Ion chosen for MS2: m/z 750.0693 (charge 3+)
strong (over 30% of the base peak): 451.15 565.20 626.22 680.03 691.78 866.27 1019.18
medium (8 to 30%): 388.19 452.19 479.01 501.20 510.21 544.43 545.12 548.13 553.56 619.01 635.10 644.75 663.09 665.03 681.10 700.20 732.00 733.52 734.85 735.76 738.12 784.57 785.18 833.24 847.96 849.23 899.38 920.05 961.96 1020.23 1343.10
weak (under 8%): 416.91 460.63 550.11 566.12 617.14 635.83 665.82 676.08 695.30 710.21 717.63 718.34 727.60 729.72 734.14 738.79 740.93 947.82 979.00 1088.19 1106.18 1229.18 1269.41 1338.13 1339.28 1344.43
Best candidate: [TMTpro]-NTVDVSVSYLDADNK[TMTpro]
Assignment confidence: confident, 99%
Molecular formula: C85[13C]14H160N20[15N]4O34
Calculated monoisotopic mass: 2247.1880 Da
Precursor mass error: -0.9 ppm
Explained intensity: 56%
Cleavages seen: 9 of 14
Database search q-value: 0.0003
Species: Bacillus phage
Observed mass: 2247.186 Da
Order not shown by the fragments: N1-V5, D11-A12
Ions assigned:
  451.15 y1
  452.19 y1 isotope
  501.20 b7-H2O++
  510.21 b7++
  548.13 y2-NH3
  553.56 b8++
  565.20 y2
  566.12 y2 isotope
  626.22 b9-H2O++
  635.10 b9++
  663.09 y3-NH3
  665.03 y9++
  680.03 y3
  681.10 y3 isotope
  691.78 b10++
  784.57 b12++
  833.24 b5
  849.23 y5-NH3
  866.27 y5
  899.38 b14++
  1269.41 b9

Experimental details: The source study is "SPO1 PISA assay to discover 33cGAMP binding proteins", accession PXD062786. Species of origin: Bacillus phage SPO1. Conditions of this sample: material: phage-infected cell lysate; extract: soluble protein after heat treatment (PISA); multiplexed conditions: buffer control, 3′3′-cGAMP 200 µM, 3′3′-cGG 200 µM; heat gradient 48–58 °C. Digestion: trypsin. Setup: Orbitrap Eclipse, CID. Low-resolution MS/MS; allow 0.5 m/z on fragment masses.